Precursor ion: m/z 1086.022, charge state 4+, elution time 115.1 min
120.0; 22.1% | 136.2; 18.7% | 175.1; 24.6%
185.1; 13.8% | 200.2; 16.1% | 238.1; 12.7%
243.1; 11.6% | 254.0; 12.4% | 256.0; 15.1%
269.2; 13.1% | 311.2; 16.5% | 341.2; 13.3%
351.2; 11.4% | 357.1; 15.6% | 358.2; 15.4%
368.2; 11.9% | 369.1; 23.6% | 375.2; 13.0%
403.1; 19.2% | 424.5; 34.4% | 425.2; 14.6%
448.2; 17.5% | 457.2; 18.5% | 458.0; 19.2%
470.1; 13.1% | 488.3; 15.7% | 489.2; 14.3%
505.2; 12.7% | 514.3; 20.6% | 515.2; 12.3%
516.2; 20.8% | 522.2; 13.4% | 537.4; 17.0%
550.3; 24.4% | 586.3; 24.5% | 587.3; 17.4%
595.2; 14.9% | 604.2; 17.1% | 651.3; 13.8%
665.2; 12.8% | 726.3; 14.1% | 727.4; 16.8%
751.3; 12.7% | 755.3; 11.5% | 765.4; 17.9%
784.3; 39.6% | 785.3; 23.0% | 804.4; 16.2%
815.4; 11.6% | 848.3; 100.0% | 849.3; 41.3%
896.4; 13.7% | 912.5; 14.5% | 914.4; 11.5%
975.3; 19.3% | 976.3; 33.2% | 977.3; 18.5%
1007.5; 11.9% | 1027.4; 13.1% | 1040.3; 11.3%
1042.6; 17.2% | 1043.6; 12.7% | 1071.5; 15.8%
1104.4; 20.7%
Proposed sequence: QASVFAPNVLILDQNMTPSAFFPSSYFTYQQPGVM[+15.9949]SADR (prob. 90%)
Modifications: oxidation on M35 | Chemical formula: C196H290N48O60S2 | Theoretical neutral mass: 4340.0558 Da | Explained intensity: 43% | Cleavages seen: 12 of 38 | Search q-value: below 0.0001 | Measured neutral mass: 4340.059 Da | Order taken from the database: Q1-A2, S3-A6, P7-N8, I11-Y29, G33-V34, S36-D38
Fragment annotation:
m/z 120.0: imm. F
m/z 136.2: imm. Y
m/z 175.1: y1
m/z 200.2: b2
m/z 369.1: b4-NH3
m/z 424.5: y8^2
m/z 448.2: y4
m/z 516.2: b5-NH3
m/z 586.3: b6-H2O
m/z 595.2: y5
m/z 604.2: b6
m/z 751.3: y7
m/z 815.4: b8
m/z 848.3: y8
m/z 849.3: y8 13C
m/z 896.4: b9-H2O
m/z 914.4: b9
m/z 976.3: y9
m/z 977.3: y9 13C
m/z 1027.4: b10
m/z 1104.4: y10

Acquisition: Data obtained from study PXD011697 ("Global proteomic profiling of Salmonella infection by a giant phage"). The sample was sourced from Salmonella phage SPN3US. Recorded for this sample: material: cells; medium: M9CA medium with glucose. The proteins had been digested by trypsin. Measurements were performed with Orbitrap Fusion Lumos as the instrument. Fragment tolerance: 0.5 m/z.